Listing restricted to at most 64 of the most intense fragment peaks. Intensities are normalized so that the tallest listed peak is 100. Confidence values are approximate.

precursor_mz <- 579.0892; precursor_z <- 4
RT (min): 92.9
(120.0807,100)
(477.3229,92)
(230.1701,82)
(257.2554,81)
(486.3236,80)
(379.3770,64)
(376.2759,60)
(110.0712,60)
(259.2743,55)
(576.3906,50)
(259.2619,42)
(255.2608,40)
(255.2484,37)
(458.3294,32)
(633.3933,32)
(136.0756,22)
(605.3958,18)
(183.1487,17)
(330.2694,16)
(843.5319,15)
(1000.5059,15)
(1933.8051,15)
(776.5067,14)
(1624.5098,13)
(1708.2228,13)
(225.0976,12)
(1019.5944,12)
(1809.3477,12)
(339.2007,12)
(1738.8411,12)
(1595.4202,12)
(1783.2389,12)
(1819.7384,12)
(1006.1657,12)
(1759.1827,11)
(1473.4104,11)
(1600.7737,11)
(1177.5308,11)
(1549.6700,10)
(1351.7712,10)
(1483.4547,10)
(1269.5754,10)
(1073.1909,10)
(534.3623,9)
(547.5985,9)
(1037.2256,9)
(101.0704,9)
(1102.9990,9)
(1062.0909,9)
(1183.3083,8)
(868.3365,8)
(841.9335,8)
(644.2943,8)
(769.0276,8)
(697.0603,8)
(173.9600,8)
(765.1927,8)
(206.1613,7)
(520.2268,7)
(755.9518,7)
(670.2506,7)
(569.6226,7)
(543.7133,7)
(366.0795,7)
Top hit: AGK(+229.16)FPIQVSHNESLVTK(+229.16) (0.99)
Modifications: a TMT 6/10/11-plex tag on K3 and a TMT 6/10/11-plex tag on K17 | Precursor error: +0.8 ppm | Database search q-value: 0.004 | Source protein: Large ribosomal subunit protein uL1 (MGAL_10B054213, A0A8B6CGB4) | Precursor neutral mass: 2312.328 Da | Order not fixed by the main ion series: A1-K3, P5-I6, Q7-H10, N11-E12, S13-L14
Annotation:
(120.0807,100) [imm(F)]
(477.3229,92) [y2]
(230.1701,82) [tag ion]
(257.2554,81) [none]
(486.3236,80) [b3]
(379.3770,64) [none]
(376.2759,60) [y1]
(110.0712,60) [imm(H)]
(259.2743,55) [none]
(576.3906,50) [y3]
(259.2619,42) [none]
(255.2608,40) [none]
(255.2484,37) [none]
(458.3294,32) [a3]
(633.3933,32) [b4]
(136.0756,22) [none]
(605.3958,18) [a4]
(183.1487,17) [none]
(330.2694,16) [none]
(843.5319,15) [b6]
(1000.5059,15) [none]
(1933.8051,15) [none]
(776.5067,14) [y5]
(1624.5098,13) [none]
(1708.2228,13) [none]
(225.0976,12) [none]
(1019.5944,12) [y7]
(1809.3477,12) [none]
(339.2007,12) [int(PIQ)]
(1738.8411,12) [none]
(1595.4202,12) [none]
(1783.2389,12) [none]
(1819.7384,12) [none]
(1006.1657,12) [none]
(1759.1827,11) [none]
(1473.4104,11) [none]
(1600.7737,11) [none]
(1177.5308,11) [none]
(1549.6700,10) [none]
(1351.7712,10) [none]
(1483.4547,10) [none]
(1269.5754,10) [none]
(1073.1909,10) [none]
(534.3623,9) [none]
(547.5985,9) [none]
(1037.2256,9) [none]
(101.0704,9) [a2]
(1102.9990,9) [none]
(1062.0909,9) [none]
(1183.3083,8) [none]
(868.3365,8) [none]
(841.9335,8) [none]
(644.2943,8) [none]
(769.0276,8) [none]
(697.0603,8) [none]
(173.9600,8) [none]
(765.1927,8) [none]
(206.1613,7) [none]
(520.2268,7) [none]
(755.9518,7) [none]
(670.2506,7) [none]
(569.6226,7) [none]
(543.7133,7) [none]
(366.0795,7) [none]

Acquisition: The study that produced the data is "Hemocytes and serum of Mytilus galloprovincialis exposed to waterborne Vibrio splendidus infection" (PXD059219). The sample was prepared from Mytilus galloprovincialis. The sample: run type: fraction series; material: hemocytes; tmt mix: 5 control and 5 Vibrio splendidus infected pools; fraction: high pH fraction 6. Digestion: trypsin. These spectra were measured on LTQ Orbitrap Elite.